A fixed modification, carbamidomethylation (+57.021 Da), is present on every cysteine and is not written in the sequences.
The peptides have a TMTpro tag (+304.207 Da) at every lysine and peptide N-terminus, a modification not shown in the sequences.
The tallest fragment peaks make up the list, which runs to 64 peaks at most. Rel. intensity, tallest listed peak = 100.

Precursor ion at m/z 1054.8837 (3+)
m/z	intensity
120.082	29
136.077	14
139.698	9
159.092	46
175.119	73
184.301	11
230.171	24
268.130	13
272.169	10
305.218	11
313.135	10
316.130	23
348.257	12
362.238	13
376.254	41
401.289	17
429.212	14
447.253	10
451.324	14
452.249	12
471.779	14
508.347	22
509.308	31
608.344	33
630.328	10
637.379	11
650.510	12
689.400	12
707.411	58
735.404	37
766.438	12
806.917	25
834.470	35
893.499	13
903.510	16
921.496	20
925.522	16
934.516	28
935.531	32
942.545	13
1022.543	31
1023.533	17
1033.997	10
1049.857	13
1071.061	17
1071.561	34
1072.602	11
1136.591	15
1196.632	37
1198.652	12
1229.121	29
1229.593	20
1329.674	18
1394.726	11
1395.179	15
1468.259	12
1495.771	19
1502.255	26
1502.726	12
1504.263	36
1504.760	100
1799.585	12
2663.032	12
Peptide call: AMTVWELISSEYFTEEQRQELLR 90%
Molecular formula: C135[13C]7H221N33[15N]2O44S
Mass error: +8.4 ppm
Explained intensity: 35%
Protein match: Plectin (Plec, Q9QXS1)
Protein's organism: Mus musculus
Observed mass: 3161.629 Da
Stretches of unproven order: M2-T3, L7-E16, Q17-E20
Peak annotations:
- 175.119: y1
- 401.289: y3
- 942.545: y7
- 471.779: y7 2+
- 1071.061: y17 2+
- 376.254: b1
- 608.344: b3
- 707.411: b4
- 893.499: b5
- 1022.543: b6
- 925.522: y7-NH3
- 689.400: b4-H2O
- 348.257: a1
- 120.082: F immonium
- 136.077: Y immonium
- 159.092: W immonium
- 305.218: whole tag
- 1071.561: y17 2+ isotope

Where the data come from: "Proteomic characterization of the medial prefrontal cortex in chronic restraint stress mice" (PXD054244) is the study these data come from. The sample was obtained from Mus musculus. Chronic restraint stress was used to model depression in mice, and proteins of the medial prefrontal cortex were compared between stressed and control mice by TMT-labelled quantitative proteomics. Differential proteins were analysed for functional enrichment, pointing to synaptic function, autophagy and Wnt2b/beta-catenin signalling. Conditions of this sample: material: medial prefrontal cortex. Digest: trypsin. Instrument used: Orbitrap Fusion Lumos.